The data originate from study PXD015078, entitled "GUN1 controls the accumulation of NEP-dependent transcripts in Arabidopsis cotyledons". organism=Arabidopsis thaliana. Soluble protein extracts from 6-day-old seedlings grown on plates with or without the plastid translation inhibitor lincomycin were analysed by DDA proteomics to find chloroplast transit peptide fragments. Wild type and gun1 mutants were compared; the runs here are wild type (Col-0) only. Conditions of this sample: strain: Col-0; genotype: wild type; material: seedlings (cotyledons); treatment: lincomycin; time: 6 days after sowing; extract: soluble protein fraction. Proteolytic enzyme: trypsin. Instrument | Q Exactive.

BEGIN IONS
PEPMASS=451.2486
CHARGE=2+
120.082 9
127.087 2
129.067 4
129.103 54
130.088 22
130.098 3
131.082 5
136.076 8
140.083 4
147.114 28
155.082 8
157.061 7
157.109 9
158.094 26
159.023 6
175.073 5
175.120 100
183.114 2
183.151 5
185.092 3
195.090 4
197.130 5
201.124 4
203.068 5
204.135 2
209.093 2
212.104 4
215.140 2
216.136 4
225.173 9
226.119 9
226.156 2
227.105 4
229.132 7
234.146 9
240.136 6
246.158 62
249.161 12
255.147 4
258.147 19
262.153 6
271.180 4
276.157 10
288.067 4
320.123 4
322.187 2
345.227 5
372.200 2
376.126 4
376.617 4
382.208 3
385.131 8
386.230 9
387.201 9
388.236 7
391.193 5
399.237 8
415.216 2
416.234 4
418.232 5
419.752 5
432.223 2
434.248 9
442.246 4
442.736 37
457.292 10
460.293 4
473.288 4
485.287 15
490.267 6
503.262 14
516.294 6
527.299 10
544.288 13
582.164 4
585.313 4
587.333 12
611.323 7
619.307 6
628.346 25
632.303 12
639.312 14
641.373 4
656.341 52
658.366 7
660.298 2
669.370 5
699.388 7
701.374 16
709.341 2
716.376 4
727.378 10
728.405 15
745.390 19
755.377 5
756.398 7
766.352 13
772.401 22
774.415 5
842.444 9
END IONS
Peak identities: 157.109 -> y1-H2O | 158.094 -> y1-NH3 | 175.120 -> y1 | 229.132 -> y2-NH3 | 246.158 -> y2 | 255.147 -> b5-H2O^2+ | 382.208 -> b3-NH3 | 399.237 -> b3 | 432.223 -> y4 | 442.246 -> p-H2O^2+ | 442.736 -> p-NH3^2+ | 503.262 -> y5 | 527.299 -> b5 | 628.346 -> a6 | 632.303 -> y6 | 639.312 -> b6-NH3 | 656.341 -> b6 | 699.388 -> a7 | 727.378 -> b7 | 745.390 -> y7
Candidate: RLEAGEAR
Reliability: 60%
Alternative assignments: RLEEQAR (25%); RLEQEAR (15%)
More than one peptide fits the precursor and some of the fragments.
Precursor neutral mass: 900.483 Da